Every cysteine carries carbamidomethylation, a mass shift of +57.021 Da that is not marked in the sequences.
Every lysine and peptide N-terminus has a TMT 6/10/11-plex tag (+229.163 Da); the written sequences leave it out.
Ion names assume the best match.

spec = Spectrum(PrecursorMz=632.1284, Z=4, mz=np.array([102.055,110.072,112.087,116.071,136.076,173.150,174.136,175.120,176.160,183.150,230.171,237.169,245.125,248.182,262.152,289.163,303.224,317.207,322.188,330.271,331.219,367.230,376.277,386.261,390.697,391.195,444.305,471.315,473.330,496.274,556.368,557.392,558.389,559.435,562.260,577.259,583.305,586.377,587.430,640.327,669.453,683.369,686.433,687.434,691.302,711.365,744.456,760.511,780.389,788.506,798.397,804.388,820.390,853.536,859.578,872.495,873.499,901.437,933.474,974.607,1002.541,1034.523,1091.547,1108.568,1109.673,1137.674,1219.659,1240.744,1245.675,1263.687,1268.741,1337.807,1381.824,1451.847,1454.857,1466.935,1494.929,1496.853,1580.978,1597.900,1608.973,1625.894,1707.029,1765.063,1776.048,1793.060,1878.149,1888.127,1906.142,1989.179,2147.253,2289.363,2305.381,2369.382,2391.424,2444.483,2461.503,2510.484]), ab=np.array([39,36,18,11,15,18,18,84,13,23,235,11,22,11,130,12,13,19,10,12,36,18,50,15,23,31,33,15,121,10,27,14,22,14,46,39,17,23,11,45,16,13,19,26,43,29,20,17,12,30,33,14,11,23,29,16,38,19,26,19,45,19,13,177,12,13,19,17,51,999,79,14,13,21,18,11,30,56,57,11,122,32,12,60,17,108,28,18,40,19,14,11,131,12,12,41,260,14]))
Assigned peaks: Imm-Y 136.076, whole tag 230.171, y2^2 237.169, y4^2 367.230, y1 376.277, y2 473.330, y3-CH4SO 556.368, a1 559.435, b1 587.430, y4-CH4SO 669.453, a3 760.511, b3 788.506, y6-CH4SO 853.536, b5 974.607, a6 1109.673, b6 1137.674, a7 1466.935, b7 1494.929, a8 1580.978, b8 1608.973, a10 1765.063, b10 1793.060, a11 1878.149, b11-H2O 1888.127, b11 1906.142, b12-CH4SO 1989.179
Rank 1: KSNVSYKNPSLM[Oxidation]PK (confidence 0.90)
Mods: oxidation on M12
Formula: C102[13C]16H197N23[15N]4O30S
Theoretical neutral mass: 2524.4859 Da
Mass error: -0.5 ppm
Backbone bonds with an ion: 10 of 13
From protein: FACT complex subunit SPT16 (SUPT16H, Q9Y5B9)
Measured neutral mass: 2524.484 Da

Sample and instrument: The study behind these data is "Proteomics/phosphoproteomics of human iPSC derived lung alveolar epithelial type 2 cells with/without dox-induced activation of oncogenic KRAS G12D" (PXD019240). Sample origin: Homo sapiens. Recorded for this sample: strain: iPSC line with NKX2-1 GFP and SFTPC tdTomato reporters; material: iPSC-derived alveolar epithelial type 2 cells; genotype: doxycycline-inducible KRAS G12D in AAVS1; extract: whole proteome; tmt mix: doxycycline vs vehicle. The protein sample was treated with trypsin for digestion. Source instrument: Q Exactive HF-X. Processing: isotope clusters collapsed and converted to charge 1; other peaks left as measured.